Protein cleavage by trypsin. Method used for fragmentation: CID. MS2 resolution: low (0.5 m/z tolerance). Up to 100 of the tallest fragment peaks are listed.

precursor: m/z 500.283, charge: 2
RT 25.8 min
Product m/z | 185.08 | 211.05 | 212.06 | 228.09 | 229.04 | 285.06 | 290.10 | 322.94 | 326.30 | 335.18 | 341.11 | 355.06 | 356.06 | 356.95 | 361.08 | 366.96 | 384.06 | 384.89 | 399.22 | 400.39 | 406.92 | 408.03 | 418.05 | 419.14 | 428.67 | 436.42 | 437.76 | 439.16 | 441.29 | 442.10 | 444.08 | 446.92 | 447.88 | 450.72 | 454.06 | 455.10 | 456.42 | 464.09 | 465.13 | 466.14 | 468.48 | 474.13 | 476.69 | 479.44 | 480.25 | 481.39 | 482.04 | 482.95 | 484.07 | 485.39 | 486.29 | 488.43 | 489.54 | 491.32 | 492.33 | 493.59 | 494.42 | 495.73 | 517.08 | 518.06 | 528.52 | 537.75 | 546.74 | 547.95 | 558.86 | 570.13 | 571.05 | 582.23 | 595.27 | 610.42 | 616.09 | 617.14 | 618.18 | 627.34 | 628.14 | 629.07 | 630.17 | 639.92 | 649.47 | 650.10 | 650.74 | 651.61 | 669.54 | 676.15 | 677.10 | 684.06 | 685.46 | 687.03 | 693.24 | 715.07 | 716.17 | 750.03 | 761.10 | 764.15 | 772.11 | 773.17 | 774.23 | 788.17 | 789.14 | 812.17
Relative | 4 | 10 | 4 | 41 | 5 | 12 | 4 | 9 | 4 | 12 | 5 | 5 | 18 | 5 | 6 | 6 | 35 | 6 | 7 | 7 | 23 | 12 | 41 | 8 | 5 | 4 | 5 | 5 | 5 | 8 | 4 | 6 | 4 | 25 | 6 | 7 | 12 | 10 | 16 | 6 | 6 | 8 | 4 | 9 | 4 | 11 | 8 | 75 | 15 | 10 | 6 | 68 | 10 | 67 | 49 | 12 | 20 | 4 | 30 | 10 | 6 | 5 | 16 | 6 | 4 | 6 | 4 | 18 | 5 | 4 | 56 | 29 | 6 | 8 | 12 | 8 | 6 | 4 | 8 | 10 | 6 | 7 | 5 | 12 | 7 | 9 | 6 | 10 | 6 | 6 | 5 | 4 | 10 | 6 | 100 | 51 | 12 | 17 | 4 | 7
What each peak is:
  290.10 y2 +DR
  361.08 y3 +A
  418.05 y4 +G
  517.08 y5 +V
  616.09 y6 +V
  772.11 y8 +GV
  450.72 y9^2 +Q
  228.09 b2 +VQ
  285.06 b3 +G
  384.06 b4 +V
  482.95 b5 +V
  582.23 b6 +V
  211.05 b2-NH3
  366.96 b4-NH3
  465.13 b5-H2O
  693.24 b8-NH3
  356.06 a4
  491.32 prec-H2O^2
  384.89 b4 M+1
  419.14 y4 M+1
  484.07 b5 M+1
  518.06 y5 M+1
  617.14 y6 M+1
  773.17 y8 M+1
Candidate: VQGVVVGADR
Confidence: 0.99
Also possible: none
Modified residues: none
Backbone bonds with an ion: 8 of 9
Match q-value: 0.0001
Precursor neutral mass: 998.551 Da
Order taken from the database: D9-R10